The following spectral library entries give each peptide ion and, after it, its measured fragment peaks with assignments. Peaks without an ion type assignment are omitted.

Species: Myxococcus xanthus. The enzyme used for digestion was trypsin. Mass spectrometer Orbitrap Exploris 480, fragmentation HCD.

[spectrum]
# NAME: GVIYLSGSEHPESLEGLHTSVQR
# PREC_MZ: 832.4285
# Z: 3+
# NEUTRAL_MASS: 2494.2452
270.18; 0.38 "b3" | 364.20; 0.07 "y6(2+)" | 405.25; 0.07 "a4" | 433.25; 0.17 "b4" | 573.30; 0.07 "y5-NH3" | 590.33; 0.10 "y5" | 727.38; 0.25 "y6" | 742.70; 0.20 "y20(3+)"
795.41; 0.17 "y14(2+)" | 897.49; 0.10 "y8" | 903.45; 0.08 "y16(2+)" | 931.95; 0.34 "y17(2+)" | 975.47; 1.00 "y18(2+)" | 1023.51; 0.09 "y19-NH3(2+)" | 1032.01; 0.47 "y19(2+)" | 1113.55; 0.57 "y20(2+)"
1170.09; 0.21 "y21(2+)" | 1452.74; 0.25 "y13"
Confidence: 90%

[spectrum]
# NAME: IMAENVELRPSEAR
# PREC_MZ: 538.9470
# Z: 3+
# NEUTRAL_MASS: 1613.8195
315.13; 0.02 "AEN internal" | 316.17; 0.01 "b3" | 375.20; 0.01 "y3" | 414.74; 0.06 "y7(2+)" | 445.21; 0.04 "b4" | 479.26; 0.02 "y8(2+)" | 528.79; 0.02 "y9(2+)" | 559.29; 0.04 "y5"
585.82; 0.11 "y10(2+)" | 641.33; 0.02 "y11-H2O(2+)" | 650.34; 0.12 "y11(2+)" | 677.34; 0.02 "y12-NH3(2+)" | 685.85; 1.00 "y12(2+)" | 698.36; 0.01 "y6-NH3" | 742.87; 0.01 "y13-NH3(2+)" | 751.37; 0.47 "y13(2+)"
811.44; 0.01 "y7-NH3" | 940.49; 0.02 "y8-NH3"
Confidence: 99%

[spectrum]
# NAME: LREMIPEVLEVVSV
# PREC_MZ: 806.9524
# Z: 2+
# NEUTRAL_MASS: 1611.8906
253.17; 0.01 "b2-NH3" | 286.18; 0.07 "y3-H2O" | 304.19; 0.10 "y3" | 310.18; 0.01 "EVV-H2O internal" | 326.17; 0.11 "PEV internal" | 328.19; 0.03 "EVV internal" | 342.20; 0.11 "EVL internal" | 385.24; 0.01 "y4-H2O"
399.23; 0.01 "b3" | 403.26; 0.02 "y4" | 415.22; 0.01 "EVVS internal" | 435.23; 0.05 "b7(2+)" | 439.25; 0.05 "IPEV internal" | 441.27; 0.04 "VLEV internal" | 475.76; 0.01 "b8-H2O(2+)" | 484.77; 0.67 "b8(2+)"
530.28; 0.05 "b4" | 532.29; 0.02 "y5" | 541.31; 0.71 "b9(2+)" | 568.30; 0.30 "PEVLE internal" | 596.82; 0.03 "b10-H2O(2+)" | 605.83; 0.88 "b10(2+)" | 615.36; 0.11 "a5" | 643.36; 0.75 "b5"
646.36; 0.02 "b11-H2O(2+)" | 655.36; 0.22 "b11(2+)" | 667.37; 0.12 "PEVLEV internal" | 704.90; 0.02 "b12(2+)" | 748.42; 0.03 "b13(2+)" | 797.95; 0.02 "prec-H2O(2+)" | 869.46; 0.31 "b7" | 940.53; 0.03 "a8"
968.52; 0.78 "b8" | 1053.61; 0.05 "a9" | 1063.59; 0.01 "b9-H2O" | 1081.61; 0.32 "b9" | 1083.63; 0.03 "y10" | 1182.65; 0.05 "a10" | 1210.65; 1.00 "b10" | 1281.73; 0.08 "a11"
1309.72; 0.56 "b11" | 1380.80; 0.07 "a12" | 1408.79; 0.24 "b12" | 1477.82; 0.02 "b13-H2O" | 1478.81; 0.02 "b13-H2O M+1"
Confidence: 99%